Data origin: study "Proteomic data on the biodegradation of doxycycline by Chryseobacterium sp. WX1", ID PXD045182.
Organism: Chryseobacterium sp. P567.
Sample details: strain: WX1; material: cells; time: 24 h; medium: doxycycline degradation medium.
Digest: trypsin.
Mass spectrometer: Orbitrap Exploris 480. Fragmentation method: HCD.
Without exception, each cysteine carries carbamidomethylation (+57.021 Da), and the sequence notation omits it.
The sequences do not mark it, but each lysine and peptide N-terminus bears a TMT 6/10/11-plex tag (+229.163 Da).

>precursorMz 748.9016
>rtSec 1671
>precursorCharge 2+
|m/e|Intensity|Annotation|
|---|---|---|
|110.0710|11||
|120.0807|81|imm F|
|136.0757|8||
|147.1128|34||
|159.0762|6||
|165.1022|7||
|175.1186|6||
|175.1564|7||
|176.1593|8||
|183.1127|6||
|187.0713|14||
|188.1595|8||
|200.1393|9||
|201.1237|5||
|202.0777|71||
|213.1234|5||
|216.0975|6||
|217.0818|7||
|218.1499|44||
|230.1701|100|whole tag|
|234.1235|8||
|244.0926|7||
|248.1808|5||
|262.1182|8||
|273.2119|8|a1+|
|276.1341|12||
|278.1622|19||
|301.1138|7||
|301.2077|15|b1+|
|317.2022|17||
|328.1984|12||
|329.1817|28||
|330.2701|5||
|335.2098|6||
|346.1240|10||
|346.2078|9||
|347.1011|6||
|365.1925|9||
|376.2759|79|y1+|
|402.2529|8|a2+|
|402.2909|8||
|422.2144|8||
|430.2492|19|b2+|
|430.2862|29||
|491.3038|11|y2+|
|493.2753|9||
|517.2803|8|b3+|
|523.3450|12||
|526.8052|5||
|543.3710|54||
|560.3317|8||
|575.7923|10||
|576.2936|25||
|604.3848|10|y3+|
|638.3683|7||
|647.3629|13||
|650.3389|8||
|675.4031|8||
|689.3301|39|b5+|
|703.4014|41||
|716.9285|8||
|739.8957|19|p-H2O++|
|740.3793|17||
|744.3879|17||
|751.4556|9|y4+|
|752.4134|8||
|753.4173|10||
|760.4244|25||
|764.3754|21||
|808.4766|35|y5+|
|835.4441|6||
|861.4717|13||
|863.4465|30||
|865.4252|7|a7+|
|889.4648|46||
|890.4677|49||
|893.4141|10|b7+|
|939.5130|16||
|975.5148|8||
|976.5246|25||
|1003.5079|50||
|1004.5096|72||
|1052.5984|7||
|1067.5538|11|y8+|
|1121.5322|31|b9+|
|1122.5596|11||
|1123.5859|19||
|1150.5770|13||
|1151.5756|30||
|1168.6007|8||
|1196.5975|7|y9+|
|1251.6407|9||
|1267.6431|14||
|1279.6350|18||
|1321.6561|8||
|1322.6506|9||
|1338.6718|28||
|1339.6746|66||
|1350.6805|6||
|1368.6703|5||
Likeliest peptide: AESGDGFLDK
Estimated confidence: confident
Precursor mass error: -2.5 ppm | Explained intensity: 27% | Bond coverage: 8 of 9 | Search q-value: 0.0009 | Source protein: Riboflavin biosynthesis protein RibD (ribD, A0A411DPK2) | Termini: one end was not made by the enzyme